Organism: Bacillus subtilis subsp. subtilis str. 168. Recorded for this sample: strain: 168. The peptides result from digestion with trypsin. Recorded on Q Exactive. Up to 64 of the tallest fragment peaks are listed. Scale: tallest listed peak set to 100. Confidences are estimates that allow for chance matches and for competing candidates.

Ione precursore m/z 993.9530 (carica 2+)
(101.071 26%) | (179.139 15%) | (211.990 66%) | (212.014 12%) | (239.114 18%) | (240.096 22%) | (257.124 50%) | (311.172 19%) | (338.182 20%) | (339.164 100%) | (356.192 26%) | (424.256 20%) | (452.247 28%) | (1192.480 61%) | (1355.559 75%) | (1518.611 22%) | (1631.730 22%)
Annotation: 101.071 = a1, 239.114 = b2-H2O, 240.096 = b2-NH3, 257.124 = b2, 338.182 = b3-H2O, 339.164 = b3-NH3, 356.192 = b3, 452.247 = b4-NH3, 1192.480 = y10, 1355.559 = y11, 1518.611 = y12, 1631.730 = y13
Proposed peptide: QQVLYYTGNNEQNEMR
Certainty: high
Modifications: none | Formula: C83H127N25O30S | Precursor mass error: +0.7 ppm | Explained intensity: 78% | Cleavages seen: 5 of 15 | From protein: Uncharacterized protein YdjN (ydjN, O34353) | Protein's organism: Bacillus subtilis | Neutral mass: 1985.891 Da | Order not shown by the fragments: T7-R16